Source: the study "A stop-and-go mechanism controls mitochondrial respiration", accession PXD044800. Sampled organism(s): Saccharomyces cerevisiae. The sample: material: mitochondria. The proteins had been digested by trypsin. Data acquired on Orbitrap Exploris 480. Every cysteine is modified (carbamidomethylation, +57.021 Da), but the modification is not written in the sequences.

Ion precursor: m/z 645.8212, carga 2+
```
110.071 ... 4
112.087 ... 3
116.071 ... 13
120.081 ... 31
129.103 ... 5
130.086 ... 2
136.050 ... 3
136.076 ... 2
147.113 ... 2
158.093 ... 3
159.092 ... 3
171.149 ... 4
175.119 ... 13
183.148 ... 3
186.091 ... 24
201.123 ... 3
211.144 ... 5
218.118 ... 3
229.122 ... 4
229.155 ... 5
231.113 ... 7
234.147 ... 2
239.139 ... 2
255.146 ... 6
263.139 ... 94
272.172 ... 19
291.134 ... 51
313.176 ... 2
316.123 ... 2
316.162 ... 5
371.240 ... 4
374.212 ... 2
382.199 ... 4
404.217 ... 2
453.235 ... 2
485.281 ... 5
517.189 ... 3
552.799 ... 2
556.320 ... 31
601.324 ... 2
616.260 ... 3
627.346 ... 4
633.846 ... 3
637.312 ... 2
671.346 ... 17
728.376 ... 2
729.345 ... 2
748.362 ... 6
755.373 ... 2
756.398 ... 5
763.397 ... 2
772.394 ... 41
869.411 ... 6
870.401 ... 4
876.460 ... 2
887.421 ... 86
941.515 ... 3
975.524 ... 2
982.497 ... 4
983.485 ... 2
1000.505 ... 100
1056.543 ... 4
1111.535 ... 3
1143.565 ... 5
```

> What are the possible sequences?
FE(me)IDTDANVPR
Confidence: high

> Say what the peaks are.
1000.505	y(9)
263.139	a(2)
887.421	y(8)
291.134	b(2)
772.394	y(7)
120.081	F immonium
556.320	y(5)
272.172	y(2)
671.346	y(6)
175.119	y(1)
869.411	y(8)-H2O
255.146	y(2)-NH3
1143.565	y(10)
485.281	y(4)
982.497	y(9)-H2O
870.401	y(8)-NH3
371.240	y(3)
112.087	R-NH3 immonium
158.093	y(1)-NH3
637.312	prec-NH3²⁺
983.485	y(9)-NH3
404.217	b(3)
755.373	y(7)-NH3

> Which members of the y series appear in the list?
y1, y2, y3, y4, y5, y6, y7, y8, y9 and y10.

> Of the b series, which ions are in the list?
b2 and b3.

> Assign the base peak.
For m/z 1000.505, the assignment is y(9): the last 9 residues (IDTDANVPR), charge 1+.

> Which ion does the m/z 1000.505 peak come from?
The signal at m/z 1000.505 is annotated y(9): the last 9 residues (IDTDANVPR), charge 1+.